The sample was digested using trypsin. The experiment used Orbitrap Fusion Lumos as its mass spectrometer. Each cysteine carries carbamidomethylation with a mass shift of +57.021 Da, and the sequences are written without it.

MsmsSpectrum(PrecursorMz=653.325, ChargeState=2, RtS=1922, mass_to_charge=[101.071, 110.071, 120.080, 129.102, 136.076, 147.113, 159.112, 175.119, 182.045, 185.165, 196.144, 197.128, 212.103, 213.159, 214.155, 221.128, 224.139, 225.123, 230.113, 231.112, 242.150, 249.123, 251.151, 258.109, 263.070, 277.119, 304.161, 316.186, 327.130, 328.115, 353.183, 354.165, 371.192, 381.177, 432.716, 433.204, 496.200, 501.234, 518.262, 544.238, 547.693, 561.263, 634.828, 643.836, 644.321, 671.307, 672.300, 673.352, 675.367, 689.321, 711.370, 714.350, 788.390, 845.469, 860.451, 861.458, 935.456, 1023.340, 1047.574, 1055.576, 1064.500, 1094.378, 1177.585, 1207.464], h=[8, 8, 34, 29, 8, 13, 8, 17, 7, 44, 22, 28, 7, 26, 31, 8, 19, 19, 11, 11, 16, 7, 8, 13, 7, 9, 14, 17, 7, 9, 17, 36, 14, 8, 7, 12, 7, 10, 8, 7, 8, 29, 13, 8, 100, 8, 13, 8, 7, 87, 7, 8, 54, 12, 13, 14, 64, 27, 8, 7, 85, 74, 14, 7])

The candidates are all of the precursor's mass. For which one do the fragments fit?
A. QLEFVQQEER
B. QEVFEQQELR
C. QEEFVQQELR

A

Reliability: 0.99
Explained peaks:
| m/z | ion |
|---|---|
| 101.071 | a1 |
| 120.080 | F immonium |
| 175.119 | y1 |
| 214.155 | a2 |
| 224.139 | b2-H2O |
| 225.123 | b2-NH3 |
| 230.113 | int QE-CO |
| 242.150 | b2 |
| 249.123 | int EF-CO |
| 258.109 | int QE |
| 277.119 | int EF |
| 304.161 | y2 |
| 353.183 | b3-H2O |
| 354.165 | b3-NH3 |
| 371.192 | b3 |
| 433.204 | y3 |
| 501.234 | b4-NH3 |
| 518.262 | b4 |
| 544.238 | y4-NH3 |
| 561.263 | y4 |
| 644.321 | precursor-H2O 2+ |
| 671.307 | y5-H2O |
| 672.300 | y5-NH3 |
| 689.321 | y5 |
| 788.390 | y6 |
| 935.456 | y7 |
| 1064.500 | y8 |
| 1177.585 | y9 |